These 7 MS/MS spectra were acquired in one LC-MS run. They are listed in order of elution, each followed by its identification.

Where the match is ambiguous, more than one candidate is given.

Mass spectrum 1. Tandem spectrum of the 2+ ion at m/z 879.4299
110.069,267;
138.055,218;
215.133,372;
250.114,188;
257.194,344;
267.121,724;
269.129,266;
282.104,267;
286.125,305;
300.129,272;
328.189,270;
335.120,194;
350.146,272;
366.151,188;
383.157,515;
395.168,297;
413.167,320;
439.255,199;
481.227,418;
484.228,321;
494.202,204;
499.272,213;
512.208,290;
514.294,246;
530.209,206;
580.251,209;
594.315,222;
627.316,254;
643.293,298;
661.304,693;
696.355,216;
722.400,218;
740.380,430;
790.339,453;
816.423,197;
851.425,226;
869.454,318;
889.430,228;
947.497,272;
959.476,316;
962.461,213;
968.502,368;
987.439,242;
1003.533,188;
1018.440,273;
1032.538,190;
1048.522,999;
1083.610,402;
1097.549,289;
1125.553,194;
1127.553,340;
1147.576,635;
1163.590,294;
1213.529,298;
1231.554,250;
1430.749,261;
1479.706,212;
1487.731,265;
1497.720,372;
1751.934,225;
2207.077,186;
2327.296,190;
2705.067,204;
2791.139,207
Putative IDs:
1. TSHQSKVTVESTPDLE | strong
Elemental formula: C73H120N20O30 | Monoisotopic mass: 1756.8479 Da | Error: -1.5 ppm | Source protein: Ensconsin (MAP7, Q14244) | Protein positions: 662-677
What each peak is:
110.069,267 <immonium H>;
138.055,218 <none>;
215.133,372 <none>;
250.114,188 <none>;
257.194,344 <none>;
267.121,724 <none>;
269.129,266 <none>;
282.104,267 <none>;
286.125,305 <none>;
300.129,272 <none>;
328.189,270 <none>;
335.120,194 <none>;
350.146,272 <none>;
366.151,188 <none>;
383.157,515 <none>;
395.168,297 <none>;
413.167,320 <none>;
439.255,199 <none>;
481.227,418 <none>;
484.228,321 <none>;
494.202,204 <none>;
499.272,213 <none>;
512.208,290 <none>;
514.294,246 <none>;
530.209,206 <none>;
580.251,209 <none>;
594.315,222 <none>;
627.316,254 <none>;
643.293,298 <y6-H2O>;
661.304,693 <y6>;
696.355,216 <none>;
722.400,218 <none>;
740.380,430 <none>;
790.339,453 <y7>;
816.423,197 <none>;
851.425,226 <b8-H2O>;
869.454,318 <b8>;
889.430,228 <y8>;
947.497,272 <none>;
959.476,316 <none>;
962.461,213 <none>;
968.502,368 <b9>;
987.439,242 <none>;
1003.533,188 <none>;
1018.440,273 <none>;
1032.538,190 <none>;
1048.522,999 <none>;
1083.610,402 <none>;
1097.549,289 <b10>;
1125.553,194 <none>;
1127.553,340 <none>;
1147.576,635 <none>;
1163.590,294 <none>;
1213.529,298 <none>;
1231.554,250 <none>;
1430.749,261 <none>;
1479.706,212 <b14-H2O>;
1487.731,265 <none>;
1497.720,372 <b14>;
1751.934,225 <none>;
2207.077,186 <none>;
2327.296,190 <none>;
2705.067,204 <none>;
2791.139,207 <none>

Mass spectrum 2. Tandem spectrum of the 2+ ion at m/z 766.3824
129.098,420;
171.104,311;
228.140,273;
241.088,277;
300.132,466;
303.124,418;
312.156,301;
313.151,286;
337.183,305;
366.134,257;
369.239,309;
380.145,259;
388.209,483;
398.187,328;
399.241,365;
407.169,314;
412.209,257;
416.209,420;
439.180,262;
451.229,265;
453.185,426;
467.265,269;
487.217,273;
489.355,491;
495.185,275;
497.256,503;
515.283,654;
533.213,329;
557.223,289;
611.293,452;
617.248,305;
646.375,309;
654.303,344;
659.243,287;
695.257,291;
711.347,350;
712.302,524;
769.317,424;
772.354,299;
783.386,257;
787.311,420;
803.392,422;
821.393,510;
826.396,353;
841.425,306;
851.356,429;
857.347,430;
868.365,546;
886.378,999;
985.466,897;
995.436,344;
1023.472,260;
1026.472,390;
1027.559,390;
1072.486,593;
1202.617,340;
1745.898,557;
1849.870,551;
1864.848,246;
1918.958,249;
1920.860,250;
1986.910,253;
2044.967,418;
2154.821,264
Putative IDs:
1. NGQEETAGVVSTNLI | strong
Elemental formula: C63H106N18O26 | Monoisotopic mass: 1530.7526 Da | Error: -1.5 ppm | Source protein: HLA class II histocompatibility antigen, DP beta 1 chain (HLA-DPB1, P04440) | Protein positions: 161-175
What each peak is:
129.098,420 <none>;
171.104,311 <none>;
228.140,273 <none>;
241.088,277 <none>;
300.132,466 <b3>;
303.124,418 <none>;
312.156,301 <none>;
313.151,286 <none>;
337.183,305 <none>;
366.134,257 <none>;
369.239,309 <none>;
380.145,259 <none>;
388.209,483 <none>;
398.187,328 <none>;
399.241,365 <none>;
407.169,314 <none>;
412.209,257 <none>;
416.209,420 <internal STNL>;
439.180,262 <none>;
451.229,265 <none>;
453.185,426 <none>;
467.265,269 <none>;
487.217,273 <none>;
489.355,491 <none>;
495.185,275 <none>;
497.256,503 <none>;
515.283,654 <none>;
533.213,329 <none>;
557.223,289 <none>;
611.293,452 <none>;
617.248,305 <none>;
646.375,309 <y6>;
654.303,344 <none>;
659.243,287 <none>;
695.257,291 <none>;
711.347,350 <none>;
712.302,524 <b7-H2O>;
769.317,424 <b8-H2O>;
772.354,299 <none>;
783.386,257 <none>;
787.311,420 <b8>;
803.392,422 <none>;
821.393,510 <none>;
826.396,353 <none>;
841.425,306 <none>;
851.356,429 <none>;
857.347,430 <none>;
868.365,546 <b9-H2O>;
886.378,999 <b9>;
985.466,897 <b10>;
995.436,344 <none>;
1023.472,260 <none>;
1026.472,390 <none>;
1027.559,390 <none>;
1072.486,593 <b11>;
1202.617,340 <none>;
1745.898,557 <none>;
1849.870,551 <none>;
1864.848,246 <none>;
1918.958,249 <none>;
1920.860,250 <none>;
1986.910,253 <none>;
2044.967,418 <none>;
2154.821,264 <none>

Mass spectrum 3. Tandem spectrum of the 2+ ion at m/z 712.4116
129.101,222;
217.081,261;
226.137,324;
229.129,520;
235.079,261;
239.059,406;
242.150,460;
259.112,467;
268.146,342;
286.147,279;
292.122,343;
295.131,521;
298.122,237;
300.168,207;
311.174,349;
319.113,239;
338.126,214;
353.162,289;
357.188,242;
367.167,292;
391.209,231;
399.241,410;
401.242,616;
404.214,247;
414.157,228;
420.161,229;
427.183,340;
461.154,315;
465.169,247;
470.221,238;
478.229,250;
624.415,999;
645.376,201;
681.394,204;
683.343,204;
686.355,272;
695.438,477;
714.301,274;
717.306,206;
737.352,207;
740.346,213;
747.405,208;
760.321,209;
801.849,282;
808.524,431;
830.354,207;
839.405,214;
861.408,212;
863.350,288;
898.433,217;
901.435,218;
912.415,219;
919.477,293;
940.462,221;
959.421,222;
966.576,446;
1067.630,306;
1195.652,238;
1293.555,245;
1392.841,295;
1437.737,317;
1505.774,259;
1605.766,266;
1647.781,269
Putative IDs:
1. EVGATSALAPKIGPL | strong
Elemental formula: C64H110N16O20 | Monoisotopic mass: 1422.8082 Da | Error: +0.3 ppm | Source protein: Large ribosomal subunit protein uL11 (RPL12, P30050) | Protein positions: 21-35
What each peak is:
129.101,222 <none>;
217.081,261 <none>;
226.137,324 <none>;
229.129,520 <none>;
235.079,261 <none>;
239.059,406 <none>;
242.150,460 <none>;
259.112,467 <none>;
268.146,342 <none>;
286.147,279 <none>;
292.122,343 <none>;
295.131,521 <none>;
298.122,237 <none>;
300.168,207 <none>;
311.174,349 <none>;
319.113,239 <none>;
338.126,214 <none>;
353.162,289 <none>;
357.188,242 <none>;
367.167,292 <none>;
391.209,231 <none>;
399.241,410 <none>;
401.242,616 <none>;
404.214,247 <none>;
414.157,228 <none>;
420.161,229 <none>;
427.183,340 <none>;
461.154,315 <none>;
465.169,247 <none>;
470.221,238 <none>;
478.229,250 <none>;
624.415,999 <y6>;
645.376,201 <none>;
681.394,204 <none>;
683.343,204 <none>;
686.355,272 <none>;
695.438,477 <y7>;
714.301,274 <none>;
717.306,206 <none>;
737.352,207 <none>;
740.346,213 <none>;
747.405,208 <none>;
760.321,209 <none>;
801.849,282 <none>;
808.524,431 <y8>;
830.354,207 <none>;
839.405,214 <none>;
861.408,212 <none>;
863.350,288 <none>;
898.433,217 <none>;
901.435,218 <none>;
912.415,219 <none>;
919.477,293 <none>;
940.462,221 <none>;
959.421,222 <none>;
966.576,446 <y10>;
1067.630,306 <y11>;
1195.652,238 <b13>;
1293.555,245 <none>;
1392.841,295 <none>;
1437.737,317 <none>;
1505.774,259 <none>;
1605.766,266 <none>;
1647.781,269 <none>

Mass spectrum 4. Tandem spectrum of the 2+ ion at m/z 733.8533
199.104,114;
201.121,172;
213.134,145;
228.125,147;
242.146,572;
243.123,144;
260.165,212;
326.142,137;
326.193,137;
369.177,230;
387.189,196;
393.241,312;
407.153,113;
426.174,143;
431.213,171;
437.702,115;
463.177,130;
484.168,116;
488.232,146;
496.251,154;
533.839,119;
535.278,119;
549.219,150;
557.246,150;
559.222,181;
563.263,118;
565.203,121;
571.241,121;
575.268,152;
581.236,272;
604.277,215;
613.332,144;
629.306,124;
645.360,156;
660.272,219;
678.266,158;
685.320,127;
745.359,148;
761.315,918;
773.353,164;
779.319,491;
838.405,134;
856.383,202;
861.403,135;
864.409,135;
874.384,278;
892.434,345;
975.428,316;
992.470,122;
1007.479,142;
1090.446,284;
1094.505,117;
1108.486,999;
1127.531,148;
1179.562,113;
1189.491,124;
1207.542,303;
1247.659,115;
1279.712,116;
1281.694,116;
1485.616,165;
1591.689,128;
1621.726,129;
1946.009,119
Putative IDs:
1. TPTSTSCTITDVQL | very strong
Elemental formula: C60H103N15O25S | Monoisotopic mass: 1465.6970 Da | Error: -3.4 ppm | Source protein: Interleukin-27 subunit beta (EBI3, Q14213) | Protein positions: 83-96
What each peak is:
199.104,114 <b2>;
201.121,172 <none>;
213.134,145 <none>;
228.125,147 <none>;
242.146,572 <y2-H2O>;
243.123,144 <none>;
260.165,212 <y2>;
326.142,137 <none>;
326.193,137 <none>;
369.177,230 <b4-H2O>;
387.189,196 <b4>;
393.241,312 <none>;
407.153,113 <none>;
426.174,143 <none>;
431.213,171 <internal TITD>;
437.702,115 <none>;
463.177,130 <none>;
484.168,116 <none>;
488.232,146 <b5>;
496.251,154 <none>;
533.839,119 <none>;
535.278,119 <none>;
549.219,150 <none>;
557.246,150 <b6-H2O>;
559.222,181 <none>;
563.263,118 <none>;
565.203,121 <none>;
571.241,121 <none>;
575.268,152 <b6>;
581.236,272 <none>;
604.277,215 <none>;
613.332,144 <none>;
629.306,124 <none>;
645.360,156 <none>;
660.272,219 <b7-H2O>;
678.266,158 <b7>;
685.320,127 <none>;
745.359,148 <none>;
761.315,918 <b8-H2O>;
773.353,164 <none>;
779.319,491 <b8>;
838.405,134 <none>;
856.383,202 <none>;
861.403,135 <none>;
864.409,135 <none>;
874.384,278 <b9-H2O>;
892.434,345 <y8>;
975.428,316 <b10-H2O>;
992.470,122 <none>;
1007.479,142 <none>;
1090.446,284 <b11-H2O>;
1094.505,117 <none>;
1108.486,999 <b11>;
1127.531,148 <none>;
1179.562,113 <none>;
1189.491,124 <none>;
1207.542,303 <b12>;
1247.659,115 <none>;
1279.712,116 <none>;
1281.694,116 <none>;
1485.616,165 <none>;
1591.689,128 <none>;
1621.726,129 <none>;
1946.009,119 <none>

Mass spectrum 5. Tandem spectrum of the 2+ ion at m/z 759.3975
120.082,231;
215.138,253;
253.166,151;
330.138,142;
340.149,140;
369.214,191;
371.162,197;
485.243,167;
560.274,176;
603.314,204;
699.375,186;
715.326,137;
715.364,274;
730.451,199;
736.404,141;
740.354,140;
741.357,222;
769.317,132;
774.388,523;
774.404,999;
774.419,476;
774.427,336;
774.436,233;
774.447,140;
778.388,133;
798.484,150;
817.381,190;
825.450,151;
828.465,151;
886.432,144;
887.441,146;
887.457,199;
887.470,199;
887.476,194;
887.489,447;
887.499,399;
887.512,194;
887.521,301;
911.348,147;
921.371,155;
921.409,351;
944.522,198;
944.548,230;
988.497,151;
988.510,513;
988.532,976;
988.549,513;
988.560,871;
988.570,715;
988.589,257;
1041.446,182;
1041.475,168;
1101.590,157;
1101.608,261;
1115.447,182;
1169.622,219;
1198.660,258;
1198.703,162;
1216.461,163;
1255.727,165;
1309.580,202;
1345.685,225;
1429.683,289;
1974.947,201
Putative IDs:
1. FDGPITITIVNRDG | strong
Elemental formula: C67H108N18O22 | Monoisotopic mass: 1516.7886 Da | Error: -5.3 ppm | Source protein: CD44 antigen (CD44, P16070) | Protein positions: 139-152
What each peak is:
120.082,231 <immonium F>;
215.138,253 <none>;
253.166,151 <none>;
330.138,142 <y3-NH3>;
340.149,140 <none>;
369.214,191 <none>;
371.162,197 <none>;
485.243,167 <none>;
560.274,176 <y5>;
603.314,204 <none>;
699.375,186 <none>;
715.326,137 <none>;
715.364,274 <none>;
730.451,199 <none>;
736.404,141 <none>;
740.354,140 <none>;
741.357,222 <none>;
769.317,132 <none>;
774.388,523 <none>;
774.404,999 <y7>;
774.419,476 <none>;
774.427,336 <none>;
774.436,233 <none>;
774.447,140 <none>;
778.388,133 <none>;
798.484,150 <none>;
817.381,190 <none>;
825.450,151 <none>;
828.465,151 <none>;
886.432,144 <none>;
887.441,146 <none>;
887.457,199 <none>;
887.470,199 <none>;
887.476,194 <none>;
887.489,447 <none>;
887.499,399 <y8>;
887.512,194 <none>;
887.521,301 <none>;
911.348,147 <none>;
921.371,155 <none>;
921.409,351 <none>;
944.522,198 <none>;
944.548,230 <none>;
988.497,151 <none>;
988.510,513 <none>;
988.532,976 <none>;
988.549,513 <y9>;
988.560,871 <none>;
988.570,715 <none>;
988.589,257 <none>;
1041.446,182 <none>;
1041.475,168 <none>;
1101.590,157 <none>;
1101.608,261 <y10>;
1115.447,182 <none>;
1169.622,219 <none>;
1198.660,258 <y11>;
1198.703,162 <none>;
1216.461,163 <none>;
1255.727,165 <none>;
1309.580,202 <none>;
1345.685,225 <none>;
1429.683,289 <none>;
1974.947,201 <none>

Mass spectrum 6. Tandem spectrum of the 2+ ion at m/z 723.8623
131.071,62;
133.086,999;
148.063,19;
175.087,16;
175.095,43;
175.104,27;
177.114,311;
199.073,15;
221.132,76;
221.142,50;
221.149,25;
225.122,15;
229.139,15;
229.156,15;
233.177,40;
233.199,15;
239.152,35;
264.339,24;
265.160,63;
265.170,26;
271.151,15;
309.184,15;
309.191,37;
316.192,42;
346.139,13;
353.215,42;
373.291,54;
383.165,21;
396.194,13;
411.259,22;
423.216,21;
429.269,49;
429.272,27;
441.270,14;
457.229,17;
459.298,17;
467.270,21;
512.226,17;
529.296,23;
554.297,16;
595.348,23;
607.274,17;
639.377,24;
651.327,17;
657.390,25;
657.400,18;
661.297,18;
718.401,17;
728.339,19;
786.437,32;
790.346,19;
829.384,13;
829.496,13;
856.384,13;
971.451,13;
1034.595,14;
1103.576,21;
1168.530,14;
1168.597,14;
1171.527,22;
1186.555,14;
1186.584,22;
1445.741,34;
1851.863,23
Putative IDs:
1. TITLEVEPSDTIE | strong
Elemental formula: C62H103N13O26 | Monoisotopic mass: 1445.7137 Da | Error: -2.5 ppm
What each peak is:
131.071,62 <none>;
133.086,999 <none>;
148.063,19 <y1>;
175.087,16 <none>;
175.095,43 <none>;
175.104,27 <none>;
177.114,311 <none>;
199.073,15 <none>;
221.132,76 <none>;
221.142,50 <none>;
221.149,25 <none>;
225.122,15 <none>;
229.139,15 <none>;
229.156,15 <none>;
233.177,40 <none>;
233.199,15 <none>;
239.152,35 <none>;
264.339,24 <none>;
265.160,63 <none>;
265.170,26 <none>;
271.151,15 <none>;
309.184,15 <none>;
309.191,37 <none>;
316.192,42 <b3>;
346.139,13 <none>;
353.215,42 <none>;
373.291,54 <none>;
383.165,21 <none>;
396.194,13 <none>;
411.259,22 <b4-H2O>;
423.216,21 <none>;
429.269,49 <none>;
429.272,27 <b4>;
441.270,14 <none>;
457.229,17 <none>;
459.298,17 <none>;
467.270,21 <none>;
512.226,17 <none>;
529.296,23 <none>;
554.297,16 <none>;
595.348,23 <none>;
607.274,17 <none>;
639.377,24 <b6-H2O>;
651.327,17 <none>;
657.390,25 <b6>;
657.400,18 <none>;
661.297,18 <y6>;
718.401,17 <none>;
728.339,19 <none>;
786.437,32 <b7>;
790.346,19 <y7>;
829.384,13 <none>;
829.496,13 <none>;
856.384,13 <none>;
971.451,13 <none>;
1034.595,14 <none>;
1103.576,21 <none>;
1168.530,14 <none>;
1168.597,14 <b11-H2O>;
1171.527,22 <none>;
1186.555,14 <none>;
1186.584,22 <b11>;
1445.741,34 <none>;
1851.863,23 <none>

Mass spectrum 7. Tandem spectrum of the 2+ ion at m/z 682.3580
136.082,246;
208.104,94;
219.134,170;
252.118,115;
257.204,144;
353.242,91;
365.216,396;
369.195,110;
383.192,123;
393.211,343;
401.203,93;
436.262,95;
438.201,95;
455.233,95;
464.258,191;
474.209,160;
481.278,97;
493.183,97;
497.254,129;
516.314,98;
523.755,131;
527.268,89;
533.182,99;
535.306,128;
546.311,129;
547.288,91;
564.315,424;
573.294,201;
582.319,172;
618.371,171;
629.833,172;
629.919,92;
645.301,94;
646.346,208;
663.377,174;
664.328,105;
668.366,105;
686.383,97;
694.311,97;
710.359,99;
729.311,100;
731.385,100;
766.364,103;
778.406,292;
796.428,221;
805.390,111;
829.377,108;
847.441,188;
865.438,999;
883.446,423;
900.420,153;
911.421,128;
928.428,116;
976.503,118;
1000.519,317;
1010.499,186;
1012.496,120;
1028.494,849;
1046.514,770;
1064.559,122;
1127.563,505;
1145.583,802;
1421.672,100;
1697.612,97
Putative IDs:
1. QPAIATVDSYVIS | very strong
Elemental formula: C61H98N14O21 | Monoisotopic mass: 1362.7031 Da | Error: -1.2 ppm | Source protein: Tenascin (TNC, P24821) | Protein positions: 1820-1832
What each peak is:
136.082,246 <none>;
208.104,94 <b2-H2O>;
219.134,170 <y2>;
252.118,115 <none>;
257.204,144 <none>;
353.242,91 <none>;
365.216,396 <none>;
369.195,110 <none>;
383.192,123 <none>;
393.211,343 <b4-NH3>;
401.203,93 <none>;
436.262,95 <none>;
438.201,95 <none>;
455.233,95 <none>;
464.258,191 <b5-NH3>;
474.209,160 <none>;
481.278,97 <b5>;
493.183,97 <none>;
497.254,129 <none>;
516.314,98 <none>;
523.755,131 <none>;
527.268,89 <none>;
533.182,99 <none>;
535.306,128 <none>;
546.311,129 <none>;
547.288,91 <none>;
564.315,424 <b6-H2O>;
573.294,201 <none>;
582.319,172 <b6>;
618.371,171 <none>;
629.833,172 <none>;
629.919,92 <none>;
645.301,94 <none>;
646.346,208 <none>;
663.377,174 <b7-H2O>;
664.328,105 <none>;
668.366,105 <none>;
686.383,97 <none>;
694.311,97 <none>;
710.359,99 <none>;
729.311,100 <none>;
731.385,100 <none>;
766.364,103 <none>;
778.406,292 <b8-H2O>;
796.428,221 <b8>;
805.390,111 <none>;
829.377,108 <none>;
847.441,188 <none>;
865.438,999 <b9-H2O>;
883.446,423 <b9>;
900.420,153 <none>;
911.421,128 <none>;
928.428,116 <none>;
976.503,118 <none>;
1000.519,317 <none>;
1010.499,186 <none>;
1012.496,120 <none>;
1028.494,849 <b10-H2O>;
1046.514,770 <b10>;
1064.559,122 <none>;
1127.563,505 <b11-H2O>;
1145.583,802 <b11>;
1421.672,100 <none>;
1697.612,97 <none>

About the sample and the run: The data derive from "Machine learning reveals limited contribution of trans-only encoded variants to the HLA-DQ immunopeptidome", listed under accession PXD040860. Material from Homo sapiens was analysed. HLA-DQ affinity purification with SPVL3 antibody from cell pellets, acid elution, offline C18 RP-HPLC fractionation at pH 2 (2-min fractions), with iRT peptides added; nanoLC C18 gradient, TripleTOF 5600, positive mode IDA with CID. Sample details: run type: fraction series; strain: IHW09052; material: HLA-homozygous B lymphoblastoid cells; medium: RPMI with 15% fetal bovine serum and sodium pyruvate; extract: HLA-DQ-bound peptides (SPVL3 antibody affinity eluate); fraction: RP-HPLC fraction 22. No digest: the peptides were measured without adding a protease. MS/MS acquired on TripleTOF 5600.